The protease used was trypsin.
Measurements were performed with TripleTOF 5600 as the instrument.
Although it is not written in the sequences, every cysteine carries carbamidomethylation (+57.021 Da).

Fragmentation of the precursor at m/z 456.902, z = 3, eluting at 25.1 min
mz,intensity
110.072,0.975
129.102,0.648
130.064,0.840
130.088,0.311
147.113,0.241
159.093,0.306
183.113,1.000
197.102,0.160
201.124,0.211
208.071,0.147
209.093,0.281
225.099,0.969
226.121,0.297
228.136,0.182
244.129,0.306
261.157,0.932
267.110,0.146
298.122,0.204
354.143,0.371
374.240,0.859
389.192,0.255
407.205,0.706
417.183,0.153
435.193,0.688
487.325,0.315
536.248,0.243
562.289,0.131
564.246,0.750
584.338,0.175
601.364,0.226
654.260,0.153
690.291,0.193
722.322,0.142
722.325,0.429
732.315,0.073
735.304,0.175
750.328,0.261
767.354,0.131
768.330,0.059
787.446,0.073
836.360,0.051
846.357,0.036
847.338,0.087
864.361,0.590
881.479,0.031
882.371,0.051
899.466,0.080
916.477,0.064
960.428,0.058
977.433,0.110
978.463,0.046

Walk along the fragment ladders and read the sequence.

The neutral mass calculated from the precursor m/z 456.902 and charge 3+ is 1367.684 Da.

y-ion series, C-terminus onward, starting at 19.018 (water plus a proton):
y1 147.113: +128.095 = K
y2 261.157: +114.044 = N
y3 374.240: +113.083 = L/I
y4 487.325: +113.085 = L/I
y5 601.364: +114.039 = N
y6 787.446: +186.082 = W
y7 916.477: +129.031 = E
Whole peptide (MH+) minus the last y ion: 452.21 = residues left unassigned

The b series is read from the N-terminus and starts from a proton (1.007):
b(n) 768.330: +767.323 = residues left unassigned
b(n) 882.371: +114.041 = N

Partial sequence: <452.21>EWNLLNK. Mass does not tell L from I, so L stands for either.

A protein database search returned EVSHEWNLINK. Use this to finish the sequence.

452.21 Da is EVSH, whose residues add up to 452.202.
The whole peptide comes to 1367.683 Da, against 1367.684 measured.

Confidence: 99%
Matched peaks: imm. H 110.072, internal SH 225.099, y2 261.157, y3 374.240, b5-H2O 564.246, b4-H2O 435.193, y1-H2O 129.102, b7-H2O 864.361, internal SHE 354.143, y4 487.325, y1-NH3 130.088, y2-NH3 244.129, imm. W 159.093, b6-H2O 750.328, y1 147.113, y5 601.364, a2 201.124, internal NL 228.136, y5-NH3 584.338, internal SH-CO 197.102, internal HE 267.110, y9-NH3^2+ 562.289, b8-H2O 977.433, y7-NH3 899.466, y6 787.446, y7 916.477, b6 768.330, b7 882.371